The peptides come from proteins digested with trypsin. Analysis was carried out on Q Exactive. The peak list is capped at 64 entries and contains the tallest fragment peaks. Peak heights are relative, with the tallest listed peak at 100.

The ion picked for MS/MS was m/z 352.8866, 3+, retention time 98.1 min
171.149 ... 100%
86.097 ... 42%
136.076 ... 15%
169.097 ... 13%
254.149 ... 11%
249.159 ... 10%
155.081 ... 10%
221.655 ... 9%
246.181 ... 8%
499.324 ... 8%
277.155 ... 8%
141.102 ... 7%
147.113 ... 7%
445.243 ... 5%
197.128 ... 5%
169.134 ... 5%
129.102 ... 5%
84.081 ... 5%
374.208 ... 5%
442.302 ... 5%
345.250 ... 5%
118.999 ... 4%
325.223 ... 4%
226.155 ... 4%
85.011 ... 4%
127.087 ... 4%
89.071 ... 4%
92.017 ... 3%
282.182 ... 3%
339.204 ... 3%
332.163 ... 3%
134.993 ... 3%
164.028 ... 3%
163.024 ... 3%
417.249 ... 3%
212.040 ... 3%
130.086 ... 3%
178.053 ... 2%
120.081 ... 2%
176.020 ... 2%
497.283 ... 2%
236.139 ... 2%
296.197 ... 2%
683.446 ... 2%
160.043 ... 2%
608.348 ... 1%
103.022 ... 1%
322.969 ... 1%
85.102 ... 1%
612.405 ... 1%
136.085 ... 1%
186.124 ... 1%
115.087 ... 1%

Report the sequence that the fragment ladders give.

Neutral mass 1055.638 Da (precursor m/z 352.8866, 3+).

In the y series, reading runs from the C-terminus and begins at water plus a proton (19.018):
y1 147.113: +128.095 = K
y2 246.181: +99.068 = V
y3 345.250: +99.069 = V
y4 442.302: +97.052 = P
y5 499.324: +57.022 = G
y6 612.405: +113.081 = L/I
y7 683.446: +71.041 = A
From: last y ion; to: whole peptide (MH+); difference: 373.20 = a gap, left open

b ladder as read from the N-terminus, with a proton (1.007) as the base:
b2 277.155: +276.148 = possibly L/I + Y
b3 374.208: +97.053 = P
b4 445.243: +71.035 = A

These steps get as far as [276.148 Da]PALGPVVK, leaving the gaps open. L stands for leucine or isoleucine, which have the same mass.

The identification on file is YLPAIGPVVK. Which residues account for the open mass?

276.148 = YL (calculated 276.147)
Total: 1055.638 Da calculated, 1055.638 Da from the precursor.

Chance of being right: 0.99
Peak annotations: 86.097 (Imm-L/I), 136.076 (Imm-Y), 254.149 (int(GPV)), 249.159 (a2), 221.655 (y4++), 246.181 (y2), 499.324 (y5), 277.155 (b2), 147.113 (y1), 445.243 (b4), 129.102 (y1-H2O), 84.081 (Imm-K-NH3), 374.208 (b3), 442.302 (y4), 345.250 (y3), 282.182 (int(LPA)), 339.204 (int(PAIG)), 417.249 (a4), 130.086 (y1-NH3), 296.197 (int(PVV)), 683.446 (y7), 612.405 (y6)